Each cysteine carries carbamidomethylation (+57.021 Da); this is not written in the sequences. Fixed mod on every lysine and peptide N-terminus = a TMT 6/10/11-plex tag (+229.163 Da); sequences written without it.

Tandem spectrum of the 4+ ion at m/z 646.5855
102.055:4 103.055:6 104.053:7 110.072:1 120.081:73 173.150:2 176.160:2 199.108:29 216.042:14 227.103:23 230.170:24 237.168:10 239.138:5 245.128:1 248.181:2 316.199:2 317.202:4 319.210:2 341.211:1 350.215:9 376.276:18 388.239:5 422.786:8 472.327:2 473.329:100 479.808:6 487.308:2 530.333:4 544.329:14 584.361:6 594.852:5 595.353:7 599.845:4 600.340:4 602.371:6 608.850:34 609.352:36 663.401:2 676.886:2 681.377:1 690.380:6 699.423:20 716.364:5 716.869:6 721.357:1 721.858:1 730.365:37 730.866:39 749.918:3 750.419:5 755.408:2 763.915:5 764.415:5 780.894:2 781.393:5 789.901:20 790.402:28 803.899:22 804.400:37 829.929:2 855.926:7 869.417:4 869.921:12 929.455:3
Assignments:
mz,ion
376.28,y1+ +K
473.33,y2+ +P
237.17,y2++
602.37,y3+ +E
699.42,y4+ +P
350.22,y4++
317.20,b1+ +S
388.24,b2+ +A
487.31,b3+ +V
422.79,b4++ +K
479.81,b5++ +N
544.33,b6++ +E
608.85,b7++ +E
730.37,b8++ +Y[Phospho]
803.90,b9++ +F
869.42,b10++ +M
584.36,y3-H2O+
341.21,y4-H2O++
599.85,b7-H2O++
600.34,b7-NH3++
721.36,b8-H2O++
721.86,b8-NH3++
199.11,PE-CO internal
227.10,PE internal
245.13,FP internal
102.06,immonium E
104.05,immonium M
120.08,immonium F
216.04,immonium Y(ph)
230.17,cleaved tag
609.35,b7++ iso1
730.87,b8++ iso1
804.40,b9++ iso1
Proposed peptide: SAVKNEEY[Phospho]FMFPEPK 0.99
PTMs: phosphorylation on Y8 | Chemical formula: C108[13C]12H183N21[15N]3O34PS | Theoretical neutral mass: 2582.3100 Da | Error: +1.1 ppm | Intensity explained: 79% | Bond coverage: 14 of 14 | Source protein: Maternal embryonic leucine zipper kinase (MELK, Q14680) | Residues: 431-445 | Protein's organism: Homo sapiens | Neutral mass: 2582.313 Da | Order taken from the database: none

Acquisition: In terms of species, the sample is from Homo sapiens. Experimental condition: material: epithelial cells; health: HER2-positive breast cancer; extract: phosphotyrosine immunoprecipitation and IMAC phosphopeptide enrichment. Enzyme used for proteolysis: trypsin. Recorded with HCD fragmentation (instrument: Q Exactive).